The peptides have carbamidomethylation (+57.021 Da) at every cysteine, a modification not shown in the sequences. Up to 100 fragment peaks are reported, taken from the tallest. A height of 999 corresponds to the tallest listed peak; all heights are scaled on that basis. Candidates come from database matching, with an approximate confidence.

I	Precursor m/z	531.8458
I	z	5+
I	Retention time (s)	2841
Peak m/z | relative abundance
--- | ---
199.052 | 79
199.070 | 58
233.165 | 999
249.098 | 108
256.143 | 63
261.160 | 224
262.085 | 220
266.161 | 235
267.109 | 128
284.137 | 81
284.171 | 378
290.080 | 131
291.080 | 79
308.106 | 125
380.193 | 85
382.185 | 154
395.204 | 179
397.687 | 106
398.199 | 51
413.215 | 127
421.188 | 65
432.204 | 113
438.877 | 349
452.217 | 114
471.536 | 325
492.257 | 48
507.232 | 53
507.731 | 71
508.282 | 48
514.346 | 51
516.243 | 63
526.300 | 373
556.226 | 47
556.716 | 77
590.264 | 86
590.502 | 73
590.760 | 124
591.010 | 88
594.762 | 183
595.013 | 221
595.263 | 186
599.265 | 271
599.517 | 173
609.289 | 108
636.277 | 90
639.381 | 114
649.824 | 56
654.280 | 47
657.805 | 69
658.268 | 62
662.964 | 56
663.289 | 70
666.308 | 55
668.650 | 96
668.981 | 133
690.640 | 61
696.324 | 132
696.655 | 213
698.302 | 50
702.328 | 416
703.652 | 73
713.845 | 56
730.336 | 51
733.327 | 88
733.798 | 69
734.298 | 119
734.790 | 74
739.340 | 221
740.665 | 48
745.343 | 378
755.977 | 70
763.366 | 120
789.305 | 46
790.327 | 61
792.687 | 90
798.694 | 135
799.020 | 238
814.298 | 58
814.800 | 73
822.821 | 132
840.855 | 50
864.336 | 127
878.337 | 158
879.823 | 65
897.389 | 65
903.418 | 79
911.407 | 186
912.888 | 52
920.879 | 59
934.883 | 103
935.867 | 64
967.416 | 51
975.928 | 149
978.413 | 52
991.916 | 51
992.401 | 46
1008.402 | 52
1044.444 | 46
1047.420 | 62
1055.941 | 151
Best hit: LFCETCDRLTCRDCQLLEHK picked at isotope +1 (strong, 90%)
Modifications: only the fixed ones
Formula: C108H176N34O36S4
Organism: Homo sapiens
Residues whose order the peaks leave open: L1-F2, C6-L9, T10-Q15, H19-K20
Fragment ions: a2 at 233.165, b2 at 261.160, y2-H2O at 266.161, y2 at 284.171, int(LEH) at 380.193, y3-H2O at 395.204, y3 at 413.215, b3 at 421.188, y4-H2O at 508.282, y4 at 526.300, y5 at 639.381, y15³⁺ at 668.650, y15³⁺ 13C at 668.981, y16³⁺ at 702.328, y11²⁺ at 730.336, y17³⁺ at 745.343, y18³⁺ at 798.694, b14-NH3²⁺ at 935.867, b15²⁺ at 1008.402, b16-H2O²⁺ at 1055.941

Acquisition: Sample species: Homo sapiens. Digestion was done with trypsin. The technique used to fragment the peptides was HCD.